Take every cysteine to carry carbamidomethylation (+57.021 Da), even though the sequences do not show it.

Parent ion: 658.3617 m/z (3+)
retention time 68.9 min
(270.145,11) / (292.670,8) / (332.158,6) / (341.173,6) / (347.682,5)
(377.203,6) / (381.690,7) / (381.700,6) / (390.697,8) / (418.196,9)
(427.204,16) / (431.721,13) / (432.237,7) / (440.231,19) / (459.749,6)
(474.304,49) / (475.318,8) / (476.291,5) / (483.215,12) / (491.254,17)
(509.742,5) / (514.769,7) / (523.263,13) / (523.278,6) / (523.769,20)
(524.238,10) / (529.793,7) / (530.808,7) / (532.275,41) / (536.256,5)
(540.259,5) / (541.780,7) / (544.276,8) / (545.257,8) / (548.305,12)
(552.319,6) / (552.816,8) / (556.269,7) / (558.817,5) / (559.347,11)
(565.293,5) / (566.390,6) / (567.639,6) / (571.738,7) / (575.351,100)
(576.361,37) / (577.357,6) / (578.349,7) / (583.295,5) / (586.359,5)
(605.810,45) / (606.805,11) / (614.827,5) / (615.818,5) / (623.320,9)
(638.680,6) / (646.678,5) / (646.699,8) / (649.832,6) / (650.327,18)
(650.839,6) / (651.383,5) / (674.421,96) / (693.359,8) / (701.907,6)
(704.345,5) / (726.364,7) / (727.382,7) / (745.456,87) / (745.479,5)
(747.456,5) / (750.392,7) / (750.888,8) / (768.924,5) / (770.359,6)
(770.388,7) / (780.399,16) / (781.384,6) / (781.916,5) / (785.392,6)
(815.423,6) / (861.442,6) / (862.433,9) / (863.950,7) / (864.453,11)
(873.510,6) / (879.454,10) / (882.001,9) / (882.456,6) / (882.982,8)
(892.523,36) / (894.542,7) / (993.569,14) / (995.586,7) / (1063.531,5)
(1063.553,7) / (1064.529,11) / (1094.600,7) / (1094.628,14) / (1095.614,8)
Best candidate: PLPEAGQSVTTFAVTSVLR
Probability correct: 99%
Elemental formula: C88H145N23O28 | Matched intensity: 39% | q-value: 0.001 | Order not shown by the fragments: P1-E4, A5-G6, S16-R19
Annotation:
474.30: y4
565.29: b6
575.35: y5
674.42: y6
693.36: b7
745.46: y7
768.92: y15^2
780.40: b8
861.44: b9-18
862.43: b9-17
879.45: b9
892.52: y8
993.57: y9
1063.53: b11-18
1064.53: b11-17
1094.63: y10

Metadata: The sample derives from Bos taurus. Experimental condition: material: feces; setting: rewilded free-ranging herd, forest and coastal foraging; extract: microbial cell protein, in-gel tryptic digest. Digestion was done with trypsin. Instrument: timsTOF Pro.